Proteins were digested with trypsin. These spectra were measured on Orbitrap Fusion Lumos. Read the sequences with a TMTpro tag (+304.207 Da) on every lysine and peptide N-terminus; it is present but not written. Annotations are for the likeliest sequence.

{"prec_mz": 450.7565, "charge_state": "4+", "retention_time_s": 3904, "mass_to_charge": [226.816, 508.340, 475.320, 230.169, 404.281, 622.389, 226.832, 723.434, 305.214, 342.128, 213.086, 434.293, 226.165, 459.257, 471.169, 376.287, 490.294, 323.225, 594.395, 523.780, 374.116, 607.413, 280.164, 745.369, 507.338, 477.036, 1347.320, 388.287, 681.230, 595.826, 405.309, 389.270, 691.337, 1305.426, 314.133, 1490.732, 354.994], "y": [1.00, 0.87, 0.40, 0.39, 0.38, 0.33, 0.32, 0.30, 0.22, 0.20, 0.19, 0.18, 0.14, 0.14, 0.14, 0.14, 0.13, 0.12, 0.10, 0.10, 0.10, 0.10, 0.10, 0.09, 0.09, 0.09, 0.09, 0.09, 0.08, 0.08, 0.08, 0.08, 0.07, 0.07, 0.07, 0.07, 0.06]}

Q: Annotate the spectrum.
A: 213.086 = PD internal, 226.165 = y1(2+), 305.214 = intact tag, 314.133 = TPD internal, 342.128 = PDE internal, 376.287 = a1, 404.281 = b1, 434.293 = y1-NH3, 471.169 = PDEE internal, 475.320 = b2, 508.340 = y2, 594.395 = a3, 607.413 = y3, 622.389 = b3, 723.434 = b4

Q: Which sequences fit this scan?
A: VAFTPDEEVGK
Probability: 0.99

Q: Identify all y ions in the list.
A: y1, y2 and y3.